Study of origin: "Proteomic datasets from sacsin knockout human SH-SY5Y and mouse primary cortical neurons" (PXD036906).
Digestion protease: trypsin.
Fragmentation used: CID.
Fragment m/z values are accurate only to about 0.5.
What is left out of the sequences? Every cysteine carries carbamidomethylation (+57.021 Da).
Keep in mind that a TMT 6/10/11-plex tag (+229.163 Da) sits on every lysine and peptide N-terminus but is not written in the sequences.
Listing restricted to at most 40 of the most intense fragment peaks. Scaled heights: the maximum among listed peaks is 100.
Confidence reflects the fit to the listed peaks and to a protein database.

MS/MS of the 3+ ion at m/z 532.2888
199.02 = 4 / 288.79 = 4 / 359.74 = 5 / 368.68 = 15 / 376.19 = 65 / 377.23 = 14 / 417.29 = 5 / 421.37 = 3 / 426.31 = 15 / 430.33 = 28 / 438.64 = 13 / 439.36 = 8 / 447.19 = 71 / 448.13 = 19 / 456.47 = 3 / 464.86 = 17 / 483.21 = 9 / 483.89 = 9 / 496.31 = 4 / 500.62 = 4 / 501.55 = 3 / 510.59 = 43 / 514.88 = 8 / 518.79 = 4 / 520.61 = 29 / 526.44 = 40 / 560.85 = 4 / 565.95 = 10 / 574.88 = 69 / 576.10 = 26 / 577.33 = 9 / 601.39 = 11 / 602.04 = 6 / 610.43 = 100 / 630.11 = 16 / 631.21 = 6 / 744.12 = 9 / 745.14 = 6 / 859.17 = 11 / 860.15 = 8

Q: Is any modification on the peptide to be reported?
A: None to report.

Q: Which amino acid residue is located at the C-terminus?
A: That is lysine (K).

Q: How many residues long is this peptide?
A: Its length is 10 residues.

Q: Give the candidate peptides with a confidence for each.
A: TVTVNDCEAK
Certainty: high
Could also be: nothing close

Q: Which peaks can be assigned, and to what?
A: y4++ 368.68, y1 376.19, y1 isotope 377.23, y5++ 426.31, y2 447.19, y2 isotope 448.13, y6++ 483.21, b7++ 510.59, prec-H2O+++ 526.44, b8++ 574.88, b9++ 610.43, b4 630.11, b4 isotope 631.21, b5 744.12, b5 isotope 745.14, b6 859.17

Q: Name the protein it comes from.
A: Sodium- and chloride-dependent GABA transporter 3 (Slc6a11, P31650), residues 601 to 610.

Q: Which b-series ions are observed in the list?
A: b4, b5, b6, b7, b8 and b9.

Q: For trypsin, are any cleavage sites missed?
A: Zero missed sites.